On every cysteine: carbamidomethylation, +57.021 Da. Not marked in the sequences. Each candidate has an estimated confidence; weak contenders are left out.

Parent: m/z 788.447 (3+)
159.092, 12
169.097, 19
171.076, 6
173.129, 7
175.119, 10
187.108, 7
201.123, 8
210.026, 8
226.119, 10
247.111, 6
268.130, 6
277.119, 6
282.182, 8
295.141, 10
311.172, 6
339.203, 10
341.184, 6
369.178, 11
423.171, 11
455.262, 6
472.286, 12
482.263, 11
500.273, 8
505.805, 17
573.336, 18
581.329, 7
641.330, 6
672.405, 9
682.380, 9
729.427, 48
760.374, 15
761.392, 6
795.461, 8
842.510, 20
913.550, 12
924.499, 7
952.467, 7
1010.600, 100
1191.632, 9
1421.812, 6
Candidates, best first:
1) EASVLVTIEPAGSVPALGVTPTVR | 0.90
Chemical formula: C105H179N27O34 | Monoisotopic mass: 2362.3108 Da | Explained intensity: 78% | Backbone bonds with an ion: 10 of 23 | From protein: Basement membrane-specific heparan sulfate proteoglycan core protein (HSPG2, P98160) | Protein's organism: Homo sapiens | Order taken from the database: E1-L5, V6-E9, P10-V14, P21-V23
Peak assignments: [(175.119, "y1"), (472.286, "y4"), (573.336, "y5"), (672.405, "y6"), (729.427, "y7"), (842.510, "y8"), (913.550, "y9"), (1010.600, "y10"), (505.805, "y10++"), (1421.812, "y15"), (500.273, "b5"), (455.262, "y4-NH3"), (369.178, "b4-H2O"), (482.263, "b5-H2O"), (581.329, "b6-H2O"), (682.380, "b7-H2O"), (795.461, "b8-H2O"), (924.499, "b9-H2O"), (169.097, "internal PA"), (173.129, "internal VT-CO"), (187.108, "internal SV"), (201.123, "internal VT"), (226.119, "internal PAG"), (282.182, "internal PAL"), (339.203, "internal PALG"), (341.184, "internal GSVP")]

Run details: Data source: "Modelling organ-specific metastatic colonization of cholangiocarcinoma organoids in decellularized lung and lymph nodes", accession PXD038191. Organism(s): Homo sapiens. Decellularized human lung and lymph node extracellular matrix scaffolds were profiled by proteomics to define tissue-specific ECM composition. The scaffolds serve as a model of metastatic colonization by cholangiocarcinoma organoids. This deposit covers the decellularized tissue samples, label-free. Sample conditions: material: decellularized lung tissue. Protease for the digest: trypsin. Note that the data were acquired on Orbitrap Fusion Lumos with HCD fragmentation.